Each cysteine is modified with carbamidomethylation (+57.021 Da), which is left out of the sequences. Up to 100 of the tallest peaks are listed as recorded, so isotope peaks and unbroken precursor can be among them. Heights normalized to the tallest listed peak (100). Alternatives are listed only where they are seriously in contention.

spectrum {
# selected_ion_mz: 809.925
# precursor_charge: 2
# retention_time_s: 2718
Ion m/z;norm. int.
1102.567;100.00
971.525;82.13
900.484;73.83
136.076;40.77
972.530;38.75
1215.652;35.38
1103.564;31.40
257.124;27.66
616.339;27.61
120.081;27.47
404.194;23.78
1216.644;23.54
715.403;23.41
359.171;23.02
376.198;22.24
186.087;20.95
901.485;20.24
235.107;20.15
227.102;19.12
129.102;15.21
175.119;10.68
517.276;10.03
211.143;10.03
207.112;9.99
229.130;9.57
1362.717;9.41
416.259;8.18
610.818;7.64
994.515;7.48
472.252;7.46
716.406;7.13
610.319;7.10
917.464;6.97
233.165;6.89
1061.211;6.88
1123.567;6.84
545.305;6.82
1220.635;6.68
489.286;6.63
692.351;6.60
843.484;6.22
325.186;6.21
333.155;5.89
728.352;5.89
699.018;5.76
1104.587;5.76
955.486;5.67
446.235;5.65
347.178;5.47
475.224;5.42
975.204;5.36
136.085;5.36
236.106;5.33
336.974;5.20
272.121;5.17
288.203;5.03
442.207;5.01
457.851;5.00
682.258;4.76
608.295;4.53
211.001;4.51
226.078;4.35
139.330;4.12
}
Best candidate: AGGAFLMAGQVAEQLR - 0.99
Modified residues: none
Matched intensity: 64%
Cleavages seen: 12 of 15
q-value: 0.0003
From protein: Laminin subunit beta-3 (LAMB3, Q13751)
Protein's organism: Homo sapiens
Measured neutral mass: 1617.835 Da
Identified fragments:
ion	m/z
imm. F	120.081
y1	175.119
b3	186.087
a4	229.130
b4	257.124
y2	288.203
int(GGAF)	333.155
a5	376.198
b5	404.194
y3	416.259
b6	517.276
y4	545.305
y5	616.339
y6	715.403
y6 M+1	716.406
y8	900.484
y8 M+1	901.485
y9	971.525
y9 M+1	972.530
y10	1102.567
y10 M+1	1103.564
y11	1215.652
y12	1362.717

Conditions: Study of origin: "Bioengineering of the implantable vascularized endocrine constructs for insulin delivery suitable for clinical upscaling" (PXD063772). Sample species: Homo sapiens. The digesting enzyme was trypsin. Spectra from Q Exactive.